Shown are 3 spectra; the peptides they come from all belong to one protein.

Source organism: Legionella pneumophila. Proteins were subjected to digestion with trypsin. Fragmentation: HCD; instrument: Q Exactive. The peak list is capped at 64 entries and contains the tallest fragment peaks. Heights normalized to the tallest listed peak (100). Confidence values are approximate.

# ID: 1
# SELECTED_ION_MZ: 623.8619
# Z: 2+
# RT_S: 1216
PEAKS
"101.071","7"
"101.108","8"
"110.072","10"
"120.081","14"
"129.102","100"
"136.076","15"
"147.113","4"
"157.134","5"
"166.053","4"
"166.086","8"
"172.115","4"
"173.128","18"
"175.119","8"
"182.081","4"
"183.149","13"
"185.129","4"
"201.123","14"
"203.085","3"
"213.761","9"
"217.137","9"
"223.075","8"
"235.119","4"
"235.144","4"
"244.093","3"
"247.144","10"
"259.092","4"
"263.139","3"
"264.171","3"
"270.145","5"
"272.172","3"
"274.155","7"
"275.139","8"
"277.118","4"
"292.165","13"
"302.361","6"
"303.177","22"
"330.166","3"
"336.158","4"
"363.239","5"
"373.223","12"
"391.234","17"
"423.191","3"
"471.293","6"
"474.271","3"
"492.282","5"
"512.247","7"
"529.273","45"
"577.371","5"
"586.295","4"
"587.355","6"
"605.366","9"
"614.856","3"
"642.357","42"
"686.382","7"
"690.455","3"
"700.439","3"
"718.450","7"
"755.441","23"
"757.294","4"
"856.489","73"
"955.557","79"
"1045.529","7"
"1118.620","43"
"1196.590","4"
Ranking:
1. KYVTILPEQR (99%)
Fragment matches: 955.557 [y8], 856.489 [y7], 529.273 [y4], 1118.620 [y9], 642.357 [y5], 755.441 [y6], 303.177 [y2], 173.128 [int VT-CO], 391.234 [b3], 136.076 [immonium Y], 201.123 [int VT], 292.165 [b2], 373.223 [b3-H2O], 605.366 [b5], 101.108 [a1], 275.139 [b2-NH3], 175.119 [y1], 101.071 [immonium Q], 274.155 [b2-H2O], 718.450 [b6], 512.247 [y4-NH3], 587.355 [b5-H2O], 363.239 [a3], 492.282 [b4], 577.371 [a5], 235.144 [int YV-CO], 474.271 [b4-H2O], 690.455 [a6], 264.171 [a2], 614.856 [precursor-H2O++], 263.139 [int YV], 700.439 [b6-H2O]

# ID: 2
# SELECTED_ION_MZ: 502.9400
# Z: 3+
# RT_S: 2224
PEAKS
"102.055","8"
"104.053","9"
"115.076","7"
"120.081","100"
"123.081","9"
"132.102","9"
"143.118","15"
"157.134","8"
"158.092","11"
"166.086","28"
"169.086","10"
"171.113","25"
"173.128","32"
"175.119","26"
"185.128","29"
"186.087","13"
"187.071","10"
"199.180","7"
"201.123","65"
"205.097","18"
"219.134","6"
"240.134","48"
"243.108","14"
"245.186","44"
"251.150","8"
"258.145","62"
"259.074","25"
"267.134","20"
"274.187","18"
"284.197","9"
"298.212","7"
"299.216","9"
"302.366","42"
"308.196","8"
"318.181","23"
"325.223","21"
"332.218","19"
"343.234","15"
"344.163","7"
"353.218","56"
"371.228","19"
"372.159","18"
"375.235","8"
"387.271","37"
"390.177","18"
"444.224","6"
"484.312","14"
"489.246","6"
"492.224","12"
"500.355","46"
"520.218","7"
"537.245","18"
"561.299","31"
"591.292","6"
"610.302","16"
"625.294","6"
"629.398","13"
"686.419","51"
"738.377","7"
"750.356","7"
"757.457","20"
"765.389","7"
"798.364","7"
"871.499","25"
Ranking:
1. FGGQFVNAGEIIVR (99%)
Fragment matches: 120.081 [immonium F], 686.419 [y6], 500.355 [y4], 387.271 [y3], 175.119 [y1], 871.499 [y8], 757.457 [y7], 205.097 [b2], 537.245 [b5], 390.177 [b4], 274.187 [y2], 243.108 [int GGQ], 629.398 [y5], 158.092 [y1-NH3], 102.055 [immonium E], 520.218 [b5-NH3], 750.356 [b7], 489.246 [int QFVN]

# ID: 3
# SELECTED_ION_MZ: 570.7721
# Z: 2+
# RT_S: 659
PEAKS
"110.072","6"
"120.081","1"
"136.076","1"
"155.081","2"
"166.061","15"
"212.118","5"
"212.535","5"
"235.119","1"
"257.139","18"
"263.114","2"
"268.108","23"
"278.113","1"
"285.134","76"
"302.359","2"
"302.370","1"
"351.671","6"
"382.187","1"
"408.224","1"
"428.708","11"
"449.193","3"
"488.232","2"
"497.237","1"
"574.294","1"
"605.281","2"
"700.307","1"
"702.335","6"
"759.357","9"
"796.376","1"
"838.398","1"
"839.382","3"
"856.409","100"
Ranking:
1. FHPGPGVGC[+57.0215]GR (99%)
Fragment matches: 856.409 [y9], 285.134 [b2], 257.139 [a2], 428.708 [y9++], 759.357 [y8], 351.671 [y7++], 702.335 [y7], 110.072 [immonium H], 449.193 [y4], 839.382 [y9-NH3], 155.081 [int PG], 605.281 [y6], 235.119 [int HP], 408.224 [int PGPGV], 497.237 [y10++], 382.187 [b3], 120.081 [immonium F]

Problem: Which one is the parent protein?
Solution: Large ribosomal subunit protein bL27 (rpmA, Q5ZS69).

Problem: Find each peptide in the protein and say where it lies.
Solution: FGGQFVNAGEIIVR (26-39), FHPGPGVGCGR (45-55), KYVTILPEQR (78-87).

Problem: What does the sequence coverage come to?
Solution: Coverage 38% (35/92 residues).